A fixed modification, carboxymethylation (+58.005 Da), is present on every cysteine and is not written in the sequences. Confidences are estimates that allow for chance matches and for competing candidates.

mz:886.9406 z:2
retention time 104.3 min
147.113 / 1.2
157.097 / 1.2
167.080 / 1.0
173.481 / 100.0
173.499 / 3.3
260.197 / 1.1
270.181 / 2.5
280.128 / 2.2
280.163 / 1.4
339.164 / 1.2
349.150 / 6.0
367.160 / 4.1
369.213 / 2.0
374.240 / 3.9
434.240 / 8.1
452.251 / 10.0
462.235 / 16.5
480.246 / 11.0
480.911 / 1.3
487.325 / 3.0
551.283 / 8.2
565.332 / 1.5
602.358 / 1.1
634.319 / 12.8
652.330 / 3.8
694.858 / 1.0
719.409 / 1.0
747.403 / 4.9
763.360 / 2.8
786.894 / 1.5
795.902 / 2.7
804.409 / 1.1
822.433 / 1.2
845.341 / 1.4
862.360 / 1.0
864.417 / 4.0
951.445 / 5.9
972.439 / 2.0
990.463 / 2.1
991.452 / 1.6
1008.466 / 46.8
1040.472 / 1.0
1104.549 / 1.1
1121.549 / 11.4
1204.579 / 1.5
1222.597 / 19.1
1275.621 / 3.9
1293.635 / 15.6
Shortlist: {"(-17.03)-QAPSIATIGSTCDLNLK": "firm, 99%"}
Precursor error: +0.2 ppm; Cleavages seen: 14 of 16; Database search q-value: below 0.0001; Observed mass: 1771.867 Da; Order not shown by the fragments: Q1-A2, C12-D13
Peak labels:
mz,ion
147.113,y1
260.197,y2
374.240,y3
487.325,y4
763.360,y6
864.417,y7
951.445,y8
1008.466,y9
1121.549,y10
1222.597,y11
1293.635,y12
795.902,y15^2+
280.128,b3
367.160,b4
480.246,b5
551.283,b6
652.330,b7
822.433,b9
990.463,y9-18
1204.579,y11-18
1275.621,y12-18
694.858,y13-18^2+
786.894,y15-18^2+
349.150,b4-18
462.235,b5-18
634.319,b7-18
747.403,b8-18
339.164,a4
452.251,a5
369.213,int APSI

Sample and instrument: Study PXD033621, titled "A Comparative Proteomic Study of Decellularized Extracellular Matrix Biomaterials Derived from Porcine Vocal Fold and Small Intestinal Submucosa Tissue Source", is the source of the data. Biological source: Sus scrofa. Sample details: material: vocal fold; treatment: decellularized. Proteolysis: trypsin. Data acquired on Orbitrap Fusion.